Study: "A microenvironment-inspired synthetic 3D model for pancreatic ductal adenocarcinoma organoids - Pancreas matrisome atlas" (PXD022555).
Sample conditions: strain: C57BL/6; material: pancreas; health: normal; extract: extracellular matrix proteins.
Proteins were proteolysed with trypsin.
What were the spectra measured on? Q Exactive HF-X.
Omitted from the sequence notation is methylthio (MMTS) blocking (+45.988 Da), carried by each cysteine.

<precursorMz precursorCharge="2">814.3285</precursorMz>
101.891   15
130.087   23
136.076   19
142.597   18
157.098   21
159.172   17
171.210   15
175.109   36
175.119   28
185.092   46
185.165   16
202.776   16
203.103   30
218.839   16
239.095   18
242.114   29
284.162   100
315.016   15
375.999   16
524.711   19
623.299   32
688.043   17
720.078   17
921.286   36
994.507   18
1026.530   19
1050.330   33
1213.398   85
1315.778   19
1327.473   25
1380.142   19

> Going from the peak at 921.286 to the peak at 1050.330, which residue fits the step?
The gap equals 129.044 and corresponds to glutamate (E), which has a residue mass of 129.043.

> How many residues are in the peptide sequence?
Its length is 13 residues.

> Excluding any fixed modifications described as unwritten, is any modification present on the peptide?
No, there is none to report.

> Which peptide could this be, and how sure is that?
TTVLYECCPGYMR 0.99

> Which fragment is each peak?
136.076 (immonium Y), 175.109 (a2), 175.119 (y1), 185.092 (b2-H2O), 203.103 (b2), 284.162 (b3-H2O), 623.299 (y5), 921.286 (y7), 1050.330 (y8), 1213.398 (y9)